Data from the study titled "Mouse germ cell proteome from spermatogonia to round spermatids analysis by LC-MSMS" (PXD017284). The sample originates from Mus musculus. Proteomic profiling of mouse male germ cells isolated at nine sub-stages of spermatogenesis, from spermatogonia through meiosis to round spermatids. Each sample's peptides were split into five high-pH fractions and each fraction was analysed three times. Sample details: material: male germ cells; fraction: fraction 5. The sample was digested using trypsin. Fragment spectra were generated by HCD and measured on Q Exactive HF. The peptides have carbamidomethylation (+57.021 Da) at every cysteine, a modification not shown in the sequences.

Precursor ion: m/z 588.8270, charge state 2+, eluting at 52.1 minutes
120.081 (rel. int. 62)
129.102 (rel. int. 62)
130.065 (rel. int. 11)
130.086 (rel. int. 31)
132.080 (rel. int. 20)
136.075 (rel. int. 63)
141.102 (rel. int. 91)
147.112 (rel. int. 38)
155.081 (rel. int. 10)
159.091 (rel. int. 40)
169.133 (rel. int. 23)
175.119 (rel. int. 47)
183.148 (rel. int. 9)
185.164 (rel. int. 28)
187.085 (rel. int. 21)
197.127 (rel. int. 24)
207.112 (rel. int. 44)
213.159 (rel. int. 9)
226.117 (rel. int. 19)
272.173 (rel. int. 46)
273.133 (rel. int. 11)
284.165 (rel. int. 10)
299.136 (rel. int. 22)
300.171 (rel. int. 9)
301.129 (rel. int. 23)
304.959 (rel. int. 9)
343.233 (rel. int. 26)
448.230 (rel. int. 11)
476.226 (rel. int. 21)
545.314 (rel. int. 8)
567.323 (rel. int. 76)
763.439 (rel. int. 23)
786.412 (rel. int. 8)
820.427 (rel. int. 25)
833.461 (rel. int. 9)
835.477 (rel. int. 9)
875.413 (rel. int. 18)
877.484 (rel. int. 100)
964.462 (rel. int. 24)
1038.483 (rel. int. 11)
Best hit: LWGGPVPPTPR
Match probability: 99%
Close rivals: none close
Modified residues: none | Molecular formula: C56H85N15O13 | Precursor error: -4.8 ppm | Intensity explained: 32% | Species: Mus musculus | Measured neutral mass: 1175.639 Da | Residues the ladder does not order: L1-W2, P5-V6, P7-T9
Annotation:
y_9 877.484
y_5 567.323
y_1 175.119
y_2 272.173
W immonium 159.091
y_7 763.439
internal WGG 301.129
y_5²⁺ 284.165
b_2 300.171